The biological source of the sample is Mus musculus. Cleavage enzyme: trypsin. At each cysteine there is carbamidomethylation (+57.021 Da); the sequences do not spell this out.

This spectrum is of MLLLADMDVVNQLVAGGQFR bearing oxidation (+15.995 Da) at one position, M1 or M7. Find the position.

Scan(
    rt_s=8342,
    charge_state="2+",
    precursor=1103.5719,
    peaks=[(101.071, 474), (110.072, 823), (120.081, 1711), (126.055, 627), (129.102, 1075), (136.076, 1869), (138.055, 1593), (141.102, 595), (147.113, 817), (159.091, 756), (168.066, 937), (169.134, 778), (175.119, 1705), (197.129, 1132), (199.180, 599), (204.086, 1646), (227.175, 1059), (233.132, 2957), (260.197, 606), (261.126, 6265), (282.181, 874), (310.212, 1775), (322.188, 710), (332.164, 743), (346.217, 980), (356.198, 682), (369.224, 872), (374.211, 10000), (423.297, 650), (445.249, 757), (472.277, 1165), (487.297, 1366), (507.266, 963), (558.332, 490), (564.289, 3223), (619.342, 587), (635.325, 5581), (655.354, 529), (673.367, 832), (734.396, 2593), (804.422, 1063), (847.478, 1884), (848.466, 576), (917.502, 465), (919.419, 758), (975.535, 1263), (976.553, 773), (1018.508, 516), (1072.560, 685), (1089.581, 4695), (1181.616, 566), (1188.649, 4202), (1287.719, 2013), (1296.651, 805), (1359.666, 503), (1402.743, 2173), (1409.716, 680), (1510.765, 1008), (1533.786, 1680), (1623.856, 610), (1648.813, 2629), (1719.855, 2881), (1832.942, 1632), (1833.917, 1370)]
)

Supporting ion data: b2 at 261.126, b3 at 374.211 and y16 at 1719.855. Fit: M1, not M7. The modification lies on M1, hence M(+15.99)LLLADMDVVNQLVAGGQFR.

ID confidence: 99%
Interpreted peaks: 175.119: y1; 322.188: y2; 507.266: y4; 564.289: y5; 635.325: y6; 734.396: y7; 847.478: y8; 975.535: y9; 1089.581: y10; 1188.649: y11; 1287.719: y12; 1402.743: y13; 1533.786: y14; 1648.813: y15; 1719.855: y16; 1832.942: y17; 261.126: b2; 374.211: b3; 487.297: b4; 558.332: b5; 919.419: b8; 1359.666: b12; 1072.560: y10-17; 197.129: b2-64; 310.212: b3-64; 356.198: b3-18; 423.297: b4-64; 655.354: b6-18; 233.132: a2; 346.217: a3; 199.180: int LL-28; 227.175: int LL; 101.071: Q immonium; 120.081: F immonium